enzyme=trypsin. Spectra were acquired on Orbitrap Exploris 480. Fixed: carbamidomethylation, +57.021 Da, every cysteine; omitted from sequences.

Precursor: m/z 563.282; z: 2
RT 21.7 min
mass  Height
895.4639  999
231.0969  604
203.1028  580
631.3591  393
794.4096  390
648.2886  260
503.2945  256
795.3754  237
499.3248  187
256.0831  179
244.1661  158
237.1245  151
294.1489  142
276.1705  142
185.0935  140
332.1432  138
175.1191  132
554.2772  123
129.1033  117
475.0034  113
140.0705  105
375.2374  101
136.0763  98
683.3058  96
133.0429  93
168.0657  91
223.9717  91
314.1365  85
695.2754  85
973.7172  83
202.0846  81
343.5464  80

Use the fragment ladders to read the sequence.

The precursor has m/z 563.282 and charge 2+, which gives a neutral mass of 1124.549 Da.

y series, reading in from the C-terminus, initial value water plus a proton (19.018):
y1 175.1191: +156.1013 = R
y2 276.1705: +101.0514 = T
y3 375.2374: +99.0669 = V
y4 503.2945: +128.0571 = Q
y5 631.3591: +128.0646 = Q
y6 794.4096: +163.0505 = Y
y7 895.4639: +101.0543 = T
From the final y ion to the full peptide (MH+): 230.09 = perhaps E + T, or M + V (order unknown)

b series, read from the N-terminus, beginning at a proton (1.007):
b2 231.0969: +230.0896 = perhaps E + T, or M + V (order unknown)
b3 332.1432: +101.0463 = T

Result: [gap 230.0896]TYQQVTR, incomplete where a mass is shown.

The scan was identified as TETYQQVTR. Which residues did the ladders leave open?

TE weighs 230.090, for the gap of 230.0896.
Calculated mass 1124.546 Da; observed 1124.549 Da.

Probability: 0.99
Peaks accounted for: {"136.0763": "imm(Y)", "175.1191": "y1", "203.1028": "a2", "231.0969": "b2", "276.1705": "y2", "314.1365": "b3-H2O", "332.1432": "b3", "375.2374": "y3", "503.2945": "y4", "554.2772": "precursor-H2O++", "631.3591": "y5", "794.4096": "y6", "895.4639": "y7"}